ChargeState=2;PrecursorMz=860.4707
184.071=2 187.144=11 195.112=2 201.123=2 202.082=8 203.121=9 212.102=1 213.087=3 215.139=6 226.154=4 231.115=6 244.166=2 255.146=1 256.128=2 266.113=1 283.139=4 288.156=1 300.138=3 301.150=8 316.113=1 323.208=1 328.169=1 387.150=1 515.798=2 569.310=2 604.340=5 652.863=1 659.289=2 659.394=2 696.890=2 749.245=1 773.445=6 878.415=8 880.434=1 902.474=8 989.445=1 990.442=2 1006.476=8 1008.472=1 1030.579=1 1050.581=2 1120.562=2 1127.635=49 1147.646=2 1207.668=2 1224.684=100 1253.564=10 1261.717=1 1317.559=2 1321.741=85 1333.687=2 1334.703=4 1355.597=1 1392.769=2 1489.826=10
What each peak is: {"y5+": 659.39, "y6+ +N": 773.45, "y7+ +E": 902.47, "y8+ +K": 1030.58, "y8++": 515.80, "y9+ +P": 1127.64, "y10+ +P": 1224.68, "y11+ +P": 1321.74, "y12+ +A": 1392.77, "y12++": 696.89, "y13+ +P": 1489.83, "b2+ +VM": 231.12, "b3+ +P": 328.17, "y10-NH3+": 1207.67, "y10-NH3++": 604.34, "y11-NH3++": 652.86, "a2+": 203.12, "internal PP": 195.11, "internal PK": 226.15, "internal MPA": 300.14, "internal PPK": 323.21}
Candidate sequences:
- VMPAPPPKENAWVKR (secure)
PTMs: none
Intensity explained: 73%
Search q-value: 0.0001
From protein: Eukaryotic translation initiation factor 4B (EIF4B, P23588)
Organism: Homo sapiens
Order taken from the database: V1-M2, A11-R15

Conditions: Origin (species): Homo sapiens. Conditions of this sample: strain: SupT1; material: Flag immunoprecipitate from cell lysate. Protease: trypsin. Measured on Q Exactive. These are deconvoluted peaks, so an ion of higher charge, the precursor included, can appear at its 1+ m/z.